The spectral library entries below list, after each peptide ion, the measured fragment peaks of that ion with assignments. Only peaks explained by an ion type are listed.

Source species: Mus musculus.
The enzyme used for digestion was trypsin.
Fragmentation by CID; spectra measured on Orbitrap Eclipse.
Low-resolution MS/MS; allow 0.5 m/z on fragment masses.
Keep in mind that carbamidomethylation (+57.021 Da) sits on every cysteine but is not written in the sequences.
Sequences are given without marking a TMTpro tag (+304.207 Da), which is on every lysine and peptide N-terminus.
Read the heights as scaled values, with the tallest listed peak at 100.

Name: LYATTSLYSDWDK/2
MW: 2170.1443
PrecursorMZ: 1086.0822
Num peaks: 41
418.23 32 b1
419.28 5 b1 13C
451.32 68 y1
452.24 7 y1 13C
553.36 7 a2
566.37 17 y2
581.32 20 b2
652.33 31 b3
752.40 72 y3
753.45 29 b4
836.55 11 b5-H2O
854.42 20 b5
867.41 19 y4
913.53 6 a6
923.50 9 b6-H2O
936.57 6 y5-H2O
941.48 13 b6
942.42 5 b6 13C
954.48 61 y5
955.46 10 y5 13C
1036.56 50 b7-H2O
1054.76 33 b7
1077.14 11 p-H2O++
1117.57 56 y6
1118.38 11 y6 13C
1217.80 54 b8
1230.78 36 y7
1304.79 25 b9
1317.83 37 y8
1418.77 39 y9
1519.78 52 y10
1520.70 8 y10 13C
1590.73 52 y11
1591.63 10 y11 13C
1605.85 11 b11
1702.73 12 b12-H2O
1703.62 5 b12-H2O 13C
1720.80 100 b12
1721.67 19 b12 13C
1753.83 70 y12
1754.90 16 y12 13C
Match probability: 99%

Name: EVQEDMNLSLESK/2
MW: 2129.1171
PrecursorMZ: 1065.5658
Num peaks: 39
434.26 35 b1
451.33 41 y1
533.31 20 b2
538.32 77 y2
649.36 11 y3-H2O
661.53 28 b3
667.35 42 y3
762.47 10 a4 or y4-H2O
780.61 29 y4
790.43 23 b4
867.43 93 y5
905.50 96 b5
980.62 44 y6
1019.50 10 b6-NH3
1036.57 34 b6
1037.60 17 b6 13C
1056.76 34 p-H2O++
1094.69 31 y7
1095.61 12 y7 13C
1150.58 51 b7
1151.45 14 b7 13C
1225.80 98 y8
1263.67 100 b8
1264.55 16 b8 13C
1332.71 21 b9-H2O
1333.83 16 b9-H2O 13C
1340.80 66 y9
1463.72 35 b10
1469.85 27 y10
1580.82 16 y11-NH3
1592.73 94 b11
1597.69 42 y11
1598.89 16 y11 13C
1661.75 20 b12-H2O
1678.88 11 y12-H2O
1679.72 25 b12
1680.82 11 b12 13C
1696.87 69 y12
1697.88 17 y12 13C
Match probability: 99%

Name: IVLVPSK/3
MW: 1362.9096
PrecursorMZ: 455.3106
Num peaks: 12
226.20 5 y1++
309.26 17 y3-H2O++
318.27 100 y3++
365.44 31 b4++
367.93 5 y4++
413.88 2 b5++
538.38 3 y2
617.55 2 y3-H2O
630.47 10 b3
631.59 2 b3 13C
635.58 23 y3
729.58 50 b4
Match probability: 98%

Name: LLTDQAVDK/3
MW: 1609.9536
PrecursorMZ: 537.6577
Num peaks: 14
418.34 9 b1
419.39 1 b1 13C
438.41 5 b5++
451.34 19 y1
452.25 4 y1 13C
473.87 52 b6++
523.46 100 b7++
531.49 5 b2
566.39 43 y2
567.54 7 y2 13C
580.84 16 b8++
647.43 2 y3-H2O
946.54 3 b6
947.64 1 b6 13C
Match probability: 99%

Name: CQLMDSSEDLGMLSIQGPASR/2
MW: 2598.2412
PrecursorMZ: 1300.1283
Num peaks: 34
487.13 7 y5
593.38 10 b2
615.35 7 y6
706.39 10 b3
728.37 11 y7
815.54 25 y8
837.37 13 b4
928.49 14 y9
952.58 84 b5
1039.72 19 b6
1059.63 6 y10
1116.59 33 y11
1126.55 9 b7
1229.71 95 y12
1230.70 15 y12 13C
1255.55 21 b8
1344.73 15 y13
1370.66 75 b9
1371.64 11 b9 13C
1473.71 9 y14
1483.70 33 b10
1540.60 16 b11
1560.84 12 y15
1630.81 7 y16-NH3
1647.75 100 y16
1648.73 18 y16 13C
1671.64 18 b12
1762.80 24 y17
1763.80 10 y17 13C
1784.78 27 b13
1853.81 7 b14-H2O
1871.83 7 b14
1893.77 20 y18
1967.05 14 b15-H2O
Match probability: 99%

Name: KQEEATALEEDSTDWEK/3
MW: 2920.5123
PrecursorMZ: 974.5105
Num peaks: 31
451.26 31 y1
562.25 18 y2-H2O or b4++
580.41 43 y2
581.31 7 y2 13C
598.19 7 b5++
648.35 11 b6++ or y8-H2O++
684.04 22 b7++
740.30 49 b8++
766.37 59 y3
767.48 15 y3 13C
804.69 74 b9++
869.66 33 b10++
881.48 25 y4
882.62 13 y4 13C
927.21 100 b11++
982.46 8 y5
1069.43 33 y6
1070.24 28 y6 13C
1078.61 48 b14++
1092.98 13 y16++
1171.85 55 b15++
1184.57 11 y7
1185.46 8 y7 13C
1194.80 11 b5
1236.59 100 b16++
1296.61 8 y8-NH3
1313.60 16 y8
1314.78 13 y8 13C
1442.77 24 y9
1443.74 16 y9 13C
1555.70 8 y10
Match probability: 99%